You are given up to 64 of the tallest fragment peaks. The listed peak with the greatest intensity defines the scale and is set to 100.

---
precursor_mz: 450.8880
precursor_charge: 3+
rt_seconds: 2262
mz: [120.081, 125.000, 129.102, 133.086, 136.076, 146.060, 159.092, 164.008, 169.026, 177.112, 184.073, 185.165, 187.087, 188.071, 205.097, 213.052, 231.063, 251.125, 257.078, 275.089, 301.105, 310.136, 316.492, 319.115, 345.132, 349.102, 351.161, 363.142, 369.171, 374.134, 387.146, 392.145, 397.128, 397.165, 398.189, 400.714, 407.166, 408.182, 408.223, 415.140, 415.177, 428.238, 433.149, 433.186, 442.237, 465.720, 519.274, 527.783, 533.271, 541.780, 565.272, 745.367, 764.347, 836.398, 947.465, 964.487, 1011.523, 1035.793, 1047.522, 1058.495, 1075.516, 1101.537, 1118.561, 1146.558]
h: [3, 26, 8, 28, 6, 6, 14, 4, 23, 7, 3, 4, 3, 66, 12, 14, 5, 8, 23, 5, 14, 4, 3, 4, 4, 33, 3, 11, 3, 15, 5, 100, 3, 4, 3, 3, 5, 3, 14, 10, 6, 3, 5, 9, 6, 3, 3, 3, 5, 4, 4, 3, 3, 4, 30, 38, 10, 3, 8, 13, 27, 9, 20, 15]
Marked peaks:
205.097 → y1
400.714 → b7^2
947.465 → b8
1075.516 → b9
1146.558 → b10
187.087 → y1-18
465.720 → b8-17^2
1011.523 → b9-64
1058.495 → b9-17
565.272 → b10-17^2
1047.522 → a9
1118.561 → a10
159.092 → immonium W
Candidates:
- KEVDRTAM(+15.99)QAW (highly likely)
Precursor mass error: +1.8 ppm
Share of listed intensity explained: 22%
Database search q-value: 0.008
From protein: Protein transport protein Sec31A (SEC31A, O94979)
Protein positions: 4-14
Order not fixed by the main ion series: K1-A7

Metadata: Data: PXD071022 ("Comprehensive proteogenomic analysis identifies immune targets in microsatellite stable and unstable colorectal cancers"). Source organism: Homo sapiens. Experimental condition: material: primary tumor tissue (sigmoid colon); clinical group: colon adenocarcinoma; extract: HLA class I peptides (W6/32 immunoprecipitation). Digestion protocol: none (no protease). The spectra were recorded on Orbitrap Ascend.